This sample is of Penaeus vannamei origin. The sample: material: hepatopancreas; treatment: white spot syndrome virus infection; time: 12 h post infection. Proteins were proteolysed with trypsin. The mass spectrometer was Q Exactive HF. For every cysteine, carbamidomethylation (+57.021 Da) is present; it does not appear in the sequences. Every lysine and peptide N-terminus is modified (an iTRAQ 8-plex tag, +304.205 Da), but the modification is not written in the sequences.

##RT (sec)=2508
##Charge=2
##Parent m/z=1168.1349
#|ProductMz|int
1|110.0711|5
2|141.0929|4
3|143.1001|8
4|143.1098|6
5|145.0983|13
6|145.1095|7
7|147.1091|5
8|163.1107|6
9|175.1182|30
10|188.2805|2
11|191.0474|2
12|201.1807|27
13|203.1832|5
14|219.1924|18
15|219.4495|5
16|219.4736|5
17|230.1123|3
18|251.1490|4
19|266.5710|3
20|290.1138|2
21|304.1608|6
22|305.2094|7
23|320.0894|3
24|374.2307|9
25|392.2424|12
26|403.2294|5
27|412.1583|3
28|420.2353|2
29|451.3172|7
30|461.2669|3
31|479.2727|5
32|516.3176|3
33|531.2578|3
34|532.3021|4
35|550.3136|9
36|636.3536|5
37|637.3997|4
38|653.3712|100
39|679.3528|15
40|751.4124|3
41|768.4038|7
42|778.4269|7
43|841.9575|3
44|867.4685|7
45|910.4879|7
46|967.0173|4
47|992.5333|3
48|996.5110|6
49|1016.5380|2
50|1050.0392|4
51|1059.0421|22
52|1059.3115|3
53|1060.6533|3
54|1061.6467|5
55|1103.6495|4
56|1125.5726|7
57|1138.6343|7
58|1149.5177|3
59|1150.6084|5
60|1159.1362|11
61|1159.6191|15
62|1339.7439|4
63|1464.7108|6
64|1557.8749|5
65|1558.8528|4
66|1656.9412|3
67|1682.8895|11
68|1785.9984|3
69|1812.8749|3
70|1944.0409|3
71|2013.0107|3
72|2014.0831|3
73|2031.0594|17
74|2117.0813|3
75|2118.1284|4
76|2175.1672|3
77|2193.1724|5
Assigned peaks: 110.0711 is H immonium; 175.1182 is y1+; 251.1490 is internal HL; 304.1608 is y2+; 392.2424 is b1+; 403.2294 is y3+; 461.2669 is b2-H2O+; 479.2727 is b2+; 516.3176 is y4+; 532.3021 is b3-H2O+; 550.3136 is b3+; 636.3536 is y5-NH3+; 653.3712 is y5+; 679.3528 is b4+; 768.4038 is y6+; 778.4269 is b5+; 841.9575 is b10++; 867.4685 is y7+; 910.4879 is b11++; 967.0173 is b12++; 996.5110 is y8+; 1125.5726 is y9+; 1159.1362 is precursor-H2O++; 1159.6191 is precursor-NH3++; 1339.7439 is b7+; 1557.8749 is y10+; 1656.9412 is y11+; 1682.8895 is b10+; 1785.9984 is y12+; 1944.0409 is y14+; 2014.0831 is b13-H2O+
Top hit: SSAEVKEEVDHLVER
Match probability: 99%
Competing matches: none close
Monoisotopic mass: 2334.2641 Da
Precursor mass error: -3.8 ppm
Explained intensity: 53%
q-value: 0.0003
Neutral mass: 2334.255 Da
Residues the ladder does not order: none